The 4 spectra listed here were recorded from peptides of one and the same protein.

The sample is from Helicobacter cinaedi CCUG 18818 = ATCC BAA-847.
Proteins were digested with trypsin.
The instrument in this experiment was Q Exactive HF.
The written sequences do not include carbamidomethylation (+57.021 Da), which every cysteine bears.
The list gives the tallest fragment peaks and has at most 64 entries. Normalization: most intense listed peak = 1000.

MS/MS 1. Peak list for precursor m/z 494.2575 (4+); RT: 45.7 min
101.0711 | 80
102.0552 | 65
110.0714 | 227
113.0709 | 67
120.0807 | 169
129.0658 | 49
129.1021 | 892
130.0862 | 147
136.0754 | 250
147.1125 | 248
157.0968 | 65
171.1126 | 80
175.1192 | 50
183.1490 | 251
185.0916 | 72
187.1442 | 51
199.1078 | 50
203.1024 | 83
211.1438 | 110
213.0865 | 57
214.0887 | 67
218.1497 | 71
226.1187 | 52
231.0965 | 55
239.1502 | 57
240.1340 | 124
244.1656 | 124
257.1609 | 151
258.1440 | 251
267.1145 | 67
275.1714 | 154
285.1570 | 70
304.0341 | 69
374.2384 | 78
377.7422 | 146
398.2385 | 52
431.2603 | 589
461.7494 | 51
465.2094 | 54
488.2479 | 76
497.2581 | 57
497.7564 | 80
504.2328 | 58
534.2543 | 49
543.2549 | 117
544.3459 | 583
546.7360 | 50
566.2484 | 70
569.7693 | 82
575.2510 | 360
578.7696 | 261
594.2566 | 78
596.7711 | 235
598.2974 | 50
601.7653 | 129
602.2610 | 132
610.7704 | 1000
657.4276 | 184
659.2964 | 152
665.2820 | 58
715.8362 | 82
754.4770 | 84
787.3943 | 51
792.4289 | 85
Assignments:
147.1125,y_1 +K
275.1714,y_2 +Q
374.2384,y_3 +V
431.2603,y_4 +G
544.3459,y_5 +L
657.4276,y_6 +L
754.4770,y_7 +P
377.7422,y_7^2+
129.1021,b_2^2+ +KK
546.7360,b_9^2+
575.2510,b_10^2+ +G
610.7704,b_11^2+ +A
659.2964,b_12^2+ +P
715.8362,b_13^2+ +L
130.0862,y_1-NH3
257.1609,y_2-H2O
258.1440,y_2-NH3
566.2484,b_10-H2O^2+
601.7653,b_11-H2O^2+
602.2610,b_11-NH3^2+
129.0658,GA internal
157.0968,GV internal
171.1126,LG internal
183.1490,PL-CO internal
211.1438,PL internal
226.1187,GAP internal
285.1570,GVQ internal
398.2385,LGVQ internal
101.0711,Imm-Q
102.0552,Imm-E
110.0714,Imm-H
136.0754,Imm-Y
Hits:
1) KKM[+15.9949]DHSEYGGAPLLGVQK, probability 99%

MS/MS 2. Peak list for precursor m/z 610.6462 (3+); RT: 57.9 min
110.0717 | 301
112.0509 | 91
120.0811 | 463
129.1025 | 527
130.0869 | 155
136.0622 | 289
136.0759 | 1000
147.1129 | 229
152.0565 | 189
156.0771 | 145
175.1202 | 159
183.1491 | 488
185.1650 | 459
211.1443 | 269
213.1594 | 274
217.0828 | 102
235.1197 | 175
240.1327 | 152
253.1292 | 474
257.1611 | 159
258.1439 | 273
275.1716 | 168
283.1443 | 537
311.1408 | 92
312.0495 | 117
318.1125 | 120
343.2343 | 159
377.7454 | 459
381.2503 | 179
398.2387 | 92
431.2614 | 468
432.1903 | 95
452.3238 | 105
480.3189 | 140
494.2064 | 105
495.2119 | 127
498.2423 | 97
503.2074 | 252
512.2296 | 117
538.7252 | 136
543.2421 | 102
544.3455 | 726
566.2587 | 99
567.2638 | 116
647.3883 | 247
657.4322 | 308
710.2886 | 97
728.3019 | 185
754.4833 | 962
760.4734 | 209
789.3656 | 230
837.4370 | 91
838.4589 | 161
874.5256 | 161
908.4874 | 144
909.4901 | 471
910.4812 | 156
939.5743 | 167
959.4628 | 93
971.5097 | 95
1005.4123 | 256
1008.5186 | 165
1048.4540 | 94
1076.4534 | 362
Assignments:
147.1129,y_1 +K
275.1716,y_2 +Q
431.2614,y_4 +GV
544.3455,y_5 +L
657.4322,y_6 +L
754.4833,y_7 +P
377.7454,y_7^2+
512.2296,b_4
728.3019,b_6 +SE
1005.4123,b_9 +YGG
503.2074,b_9^2+
1076.4534,b_10 +A
538.7252,b_10^2+
129.1025,y_1-H2O
130.0869,y_1-NH3
257.1611,y_2-H2O
258.1439,y_2-NH3
710.2886,b_6-H2O
494.2064,b_9-H2O^2+
1048.4540,a_10
183.1491,PL-CO internal
211.1443,PL internal
217.0828,SE internal
381.2503,PLLG internal
398.2387,LGVQ internal
480.3189,PLLGV internal
110.0717,Imm-H
136.0759,Imm-Y
Hits:
1) KMDHSEYGGAPLLGVQK, probability 99%

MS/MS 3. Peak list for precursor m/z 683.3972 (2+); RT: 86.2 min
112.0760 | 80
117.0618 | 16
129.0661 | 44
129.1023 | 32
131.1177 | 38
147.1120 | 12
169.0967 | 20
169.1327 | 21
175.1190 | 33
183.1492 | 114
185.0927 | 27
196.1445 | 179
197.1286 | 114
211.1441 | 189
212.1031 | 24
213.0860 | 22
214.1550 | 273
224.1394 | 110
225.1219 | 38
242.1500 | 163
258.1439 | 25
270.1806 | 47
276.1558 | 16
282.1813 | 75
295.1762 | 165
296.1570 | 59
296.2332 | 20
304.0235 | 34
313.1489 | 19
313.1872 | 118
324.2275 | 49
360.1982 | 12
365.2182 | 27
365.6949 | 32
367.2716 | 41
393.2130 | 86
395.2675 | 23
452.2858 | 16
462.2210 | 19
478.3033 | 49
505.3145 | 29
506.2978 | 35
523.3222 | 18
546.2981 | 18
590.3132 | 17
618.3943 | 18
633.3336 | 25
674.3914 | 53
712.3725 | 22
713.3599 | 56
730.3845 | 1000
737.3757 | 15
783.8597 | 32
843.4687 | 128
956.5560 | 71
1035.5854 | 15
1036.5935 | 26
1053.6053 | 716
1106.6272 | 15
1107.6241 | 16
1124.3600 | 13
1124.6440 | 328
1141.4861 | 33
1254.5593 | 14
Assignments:
175.1190,y_1 +R
360.1982,y_3 +AN
546.2981,y_5 +SV
633.3336,y_6 +S
730.3845,y_7 +P
365.6949,y_7^2+
843.4687,y_8 +I
956.5560,y_9 +L
1053.6053,y_10 +P
1124.6440,y_11 +A
242.1500,b_2 +QI
313.1872,b_3 +A
523.3222,b_5 +PL
712.3725,y_7-H2O
713.3599,y_7-NH3
1035.5854,y_10-H2O
1106.6272,y_11-H2O
1107.6241,y_11-NH3
224.1394,b_2-H2O
225.1219,b_2-NH3
295.1762,b_3-H2O
296.1570,b_3-NH3
393.2130,b_4-NH3
505.3145,b_5-H2O
506.2978,b_5-NH3
618.3943,b_6-H2O
214.1550,a_2
674.3914,p-H2O^2+
169.0967,AP internal
183.1492,PL-CO internal
185.0927,PS internal
211.1441,PL internal
258.1439,SVA internal
282.1813,IAP internal
324.2275,PLI internal
395.2675,IAPL internal
Hits:
1) QIAPLIPSSVANR, probability 99%

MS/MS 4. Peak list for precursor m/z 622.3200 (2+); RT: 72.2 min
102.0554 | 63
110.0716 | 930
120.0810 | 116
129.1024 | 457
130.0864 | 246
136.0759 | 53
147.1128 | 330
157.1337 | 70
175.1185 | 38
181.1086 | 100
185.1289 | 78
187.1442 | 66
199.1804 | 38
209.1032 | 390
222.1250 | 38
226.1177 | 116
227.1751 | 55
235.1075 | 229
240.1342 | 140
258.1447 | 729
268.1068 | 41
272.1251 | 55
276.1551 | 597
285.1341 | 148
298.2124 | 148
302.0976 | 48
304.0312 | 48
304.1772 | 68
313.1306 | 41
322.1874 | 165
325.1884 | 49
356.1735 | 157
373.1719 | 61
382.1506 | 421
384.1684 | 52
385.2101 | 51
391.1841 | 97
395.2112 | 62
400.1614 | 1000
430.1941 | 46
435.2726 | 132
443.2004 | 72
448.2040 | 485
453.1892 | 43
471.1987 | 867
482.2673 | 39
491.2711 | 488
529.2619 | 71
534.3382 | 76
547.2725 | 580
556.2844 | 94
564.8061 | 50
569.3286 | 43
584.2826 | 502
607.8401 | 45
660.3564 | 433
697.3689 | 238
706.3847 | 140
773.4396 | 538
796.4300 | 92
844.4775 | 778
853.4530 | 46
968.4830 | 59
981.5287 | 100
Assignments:
147.1128,y_1 +K
276.1551,y_2 +E
391.1841,y_3 +D
448.2040,y_4 +G
547.2725,y_5 +V
660.3564,y_6 +I
773.4396,y_7 +I
844.4775,y_8 +A
981.5287,y_9 +H
491.2711,y_9^2+
564.8061,y_10^2+ +F
400.1614,b_3 +DFH
471.1987,b_4 +A
584.2826,b_5 +I
697.3689,b_6 +I
796.4300,b_7 +V
853.4530,b_8 +G
968.4830,b_9 +D
129.1024,y_1-H2O
130.0864,y_1-NH3
258.1447,y_2-H2O
373.1719,y_3-H2O
430.1941,y_4-H2O
529.2619,y_5-H2O
482.2673,y_9-H2O^2+
382.1506,b_3-H2O
453.1892,b_4-H2O
235.1075,a_2
443.2004,a_4
556.2844,a_5
157.1337,AI-CO internal
181.1086,HA-CO internal
185.1289,AI internal
199.1804,II-CO internal
209.1032,HA internal
227.1751,II internal
272.1251,VGD internal
285.1341,FH internal
298.2124,AII internal
302.0976,GDE internal
322.1874,HAI internal
356.1735,FHA internal
385.2101,IVGD internal
435.2726,HAII internal
102.0554,Imm-E
110.0716,Imm-H
120.0810,Imm-F
Hits:
1) DFHAIIVGDEK, probability 99%

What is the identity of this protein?
Phosphate acyltransferase (plsX, A0AAI8QHS0).

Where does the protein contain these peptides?
DFHAIIVGDEK (30-40), QIAPLIPSSVANR (41-53), KKMDHSEYGGAPLLGVQK (270-287), KMDHSEYGGAPLLGVQK (271-287).

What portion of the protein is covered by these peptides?
42 of 334 amino acid residues (13%).